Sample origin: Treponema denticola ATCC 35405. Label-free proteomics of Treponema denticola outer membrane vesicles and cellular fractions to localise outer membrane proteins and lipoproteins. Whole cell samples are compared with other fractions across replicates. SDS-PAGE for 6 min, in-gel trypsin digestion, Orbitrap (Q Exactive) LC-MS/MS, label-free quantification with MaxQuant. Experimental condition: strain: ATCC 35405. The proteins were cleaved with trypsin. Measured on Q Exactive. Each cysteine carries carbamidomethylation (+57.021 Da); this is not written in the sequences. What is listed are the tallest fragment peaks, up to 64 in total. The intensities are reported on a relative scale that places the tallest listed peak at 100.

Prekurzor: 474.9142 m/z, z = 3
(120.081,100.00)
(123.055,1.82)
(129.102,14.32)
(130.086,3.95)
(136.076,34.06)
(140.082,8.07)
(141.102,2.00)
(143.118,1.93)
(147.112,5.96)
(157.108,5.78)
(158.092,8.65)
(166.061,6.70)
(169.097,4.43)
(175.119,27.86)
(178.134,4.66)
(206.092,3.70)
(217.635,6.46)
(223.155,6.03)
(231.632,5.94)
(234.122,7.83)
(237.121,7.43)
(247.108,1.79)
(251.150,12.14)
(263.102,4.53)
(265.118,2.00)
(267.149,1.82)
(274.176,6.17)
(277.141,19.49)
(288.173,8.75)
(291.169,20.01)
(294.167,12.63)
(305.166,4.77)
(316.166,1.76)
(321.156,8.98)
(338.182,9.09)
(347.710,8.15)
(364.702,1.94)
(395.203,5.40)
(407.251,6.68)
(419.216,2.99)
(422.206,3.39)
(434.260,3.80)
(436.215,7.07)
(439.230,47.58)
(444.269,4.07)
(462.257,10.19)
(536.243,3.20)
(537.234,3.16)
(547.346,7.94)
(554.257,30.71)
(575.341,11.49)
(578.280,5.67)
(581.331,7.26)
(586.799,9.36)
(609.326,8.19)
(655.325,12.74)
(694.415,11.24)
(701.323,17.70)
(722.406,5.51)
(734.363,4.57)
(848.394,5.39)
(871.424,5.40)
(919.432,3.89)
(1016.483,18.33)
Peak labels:
  175.119 y1
  338.182 y2
  439.230 y3
  554.257 y4
  701.323 y5
  848.394 y6
  919.432 y7
  1016.483 y8
  586.799 y9++
  655.325 y10++
  251.150 b2
  407.251 b3
  575.341 b5
  288.173 b5++
  722.406 b6
  157.108 y1-H2O
  158.092 y1-NH3
  321.156 y2-NH3
  422.206 y3-NH3
  536.243 y4-H2O
  537.234 y4-NH3
  578.280 y9-NH3++
  223.155 a2
  547.346 a5
  694.415 a6
  141.102 PA-CO internal
  169.097 PA internal
  237.121 TY-CO internal
  247.108 TY-H2O internal
  263.102 FD internal
  265.118 TY internal
  294.167 HR internal
  316.166 PAF internal
  462.257 HRPA internal
  120.081 immonium F
  136.076 immonium Y
Shortlist: {"LHRPAFFDTYR": "99%"}
Molecular formula: C67H95N19O16
Precursor error: +0.2 ppm
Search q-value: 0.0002
Protein: Conserved domain protein (TDE_2369, Q73K53)
Position in protein: 53-63
Species: Treponema denticola
Measured neutral mass: 1421.721 Da
Order taken from the database: none